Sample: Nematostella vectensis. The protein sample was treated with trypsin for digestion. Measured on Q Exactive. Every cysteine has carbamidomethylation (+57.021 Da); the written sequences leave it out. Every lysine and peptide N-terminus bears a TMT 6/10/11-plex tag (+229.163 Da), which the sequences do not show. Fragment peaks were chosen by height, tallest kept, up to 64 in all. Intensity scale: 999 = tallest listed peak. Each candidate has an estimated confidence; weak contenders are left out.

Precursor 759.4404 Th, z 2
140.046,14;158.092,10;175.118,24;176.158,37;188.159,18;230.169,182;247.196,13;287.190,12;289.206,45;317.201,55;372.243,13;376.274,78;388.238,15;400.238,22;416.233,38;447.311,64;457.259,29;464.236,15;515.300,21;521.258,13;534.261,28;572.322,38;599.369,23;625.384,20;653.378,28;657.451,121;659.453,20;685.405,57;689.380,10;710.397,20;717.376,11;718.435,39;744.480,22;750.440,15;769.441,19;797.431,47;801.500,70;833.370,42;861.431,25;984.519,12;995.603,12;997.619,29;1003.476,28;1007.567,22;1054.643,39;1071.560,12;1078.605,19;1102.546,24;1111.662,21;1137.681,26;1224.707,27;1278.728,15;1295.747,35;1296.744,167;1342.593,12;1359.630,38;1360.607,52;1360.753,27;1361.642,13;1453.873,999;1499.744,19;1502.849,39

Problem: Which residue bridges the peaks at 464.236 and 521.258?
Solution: The gap is 57.022, which matches glycine (G), residue mass 57.021.

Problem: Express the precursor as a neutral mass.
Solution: Subtract 1.00728 from the m/z and multiply the result by 2: 1516.866 Da.

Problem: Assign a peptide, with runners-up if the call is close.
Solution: SM[Oxidation]GPVGSPIAK (0.99)

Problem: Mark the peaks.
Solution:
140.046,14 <n/a>;158.092,10 <n/a>;175.118,24 <n/a>;176.158,37 <n/a>;188.159,18 <n/a>;230.169,182 <tag ion>;247.196,13 <n/a>;287.190,12 <n/a>;289.206,45 <a_1>;317.201,55 <b_1>;372.243,13 <n/a>;376.274,78 <y_1>;388.238,15 <n/a>;400.238,22 <b_2-64>;416.233,38 <n/a>;447.311,64 <y_2>;457.259,29 <b_3-64>;464.236,15 <b_2>;515.300,21 <n/a>;521.258,13 <b_3>;534.261,28 <n/a>;572.322,38 <n/a>;599.369,23 <n/a>;625.384,20 <n/a>;653.378,28 <b_5-64>;657.451,121 <y_4>;659.453,20 <n/a>;685.405,57 <n/a>;689.380,10 <a_5>;710.397,20 <b_6-64>;717.376,11 <b_5>;718.435,39 <n/a>;744.480,22 <y_5>;750.440,15 <precursor-18^2>;769.441,19 <n/a>;797.431,47 <b_7-64>;801.500,70 <y_6>;833.370,42 <n/a>;861.431,25 <b_7>;984.519,12 <n/a>;995.603,12 <n/a>;997.619,29 <y_8>;1003.476,28 <n/a>;1007.567,22 <b_9-64>;1054.643,39 <y_9>;1071.560,12 <b_9>;1078.605,19 <b_10-64>;1102.546,24 <n/a>;1111.662,21 <n/a>;1137.681,26 <y_10-64>;1224.707,27 <n/a>;1278.728,15 <n/a>;1295.747,35 <n/a>;1296.744,167 <n/a>;1342.593,12 <n/a>;1359.630,38 <n/a>;1360.607,52 <n/a>;1360.753,27 <n/a>;1361.642,13 <n/a>;1453.873,999 <n/a>;1499.744,19 <n/a>;1502.849,39 <n/a>

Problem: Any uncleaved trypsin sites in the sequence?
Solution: Zero.